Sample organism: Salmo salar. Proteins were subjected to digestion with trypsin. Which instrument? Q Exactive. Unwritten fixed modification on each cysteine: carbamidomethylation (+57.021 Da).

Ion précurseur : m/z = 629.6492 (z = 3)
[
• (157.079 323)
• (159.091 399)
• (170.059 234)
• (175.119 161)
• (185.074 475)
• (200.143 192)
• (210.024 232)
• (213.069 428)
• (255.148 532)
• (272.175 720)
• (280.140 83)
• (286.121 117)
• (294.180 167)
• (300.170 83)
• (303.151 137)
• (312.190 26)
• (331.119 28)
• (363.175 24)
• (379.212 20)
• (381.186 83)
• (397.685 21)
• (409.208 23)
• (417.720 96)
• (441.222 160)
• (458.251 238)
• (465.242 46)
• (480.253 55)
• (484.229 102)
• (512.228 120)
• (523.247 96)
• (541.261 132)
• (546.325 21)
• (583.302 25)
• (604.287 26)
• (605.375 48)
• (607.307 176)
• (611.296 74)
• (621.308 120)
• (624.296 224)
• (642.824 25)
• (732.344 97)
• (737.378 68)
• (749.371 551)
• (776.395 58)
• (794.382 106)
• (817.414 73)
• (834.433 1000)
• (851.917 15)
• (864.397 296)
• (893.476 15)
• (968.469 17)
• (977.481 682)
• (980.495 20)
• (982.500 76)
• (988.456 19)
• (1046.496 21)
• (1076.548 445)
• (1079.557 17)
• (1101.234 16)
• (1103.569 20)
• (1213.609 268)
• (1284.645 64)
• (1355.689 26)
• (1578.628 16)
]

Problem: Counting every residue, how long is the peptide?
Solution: The peptide is 15 residues long.

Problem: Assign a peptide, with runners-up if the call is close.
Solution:
- WIMTAAHVLDQYPWR, probability 99%

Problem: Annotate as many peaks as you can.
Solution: 175.119 [y1], 458.251 [y3], 621.308 [y4], 749.371 [y5], 864.397 [y6], 977.481 [y7], 1076.548 [y8], 1213.609 [y9], 607.307 [y9^2], 1284.645 [y10], 642.824 [y10^2], 1355.689 [y11], 794.382 [y13^2], 300.170 [b2], 441.222 [y3-NH3], 604.287 [y4-NH3], 732.344 [y5-NH3], 272.175 [a2], 280.140 [int. AAH], 381.186 [int. TAAH], 465.242 [int. HVLD], 159.091 [Imm-W]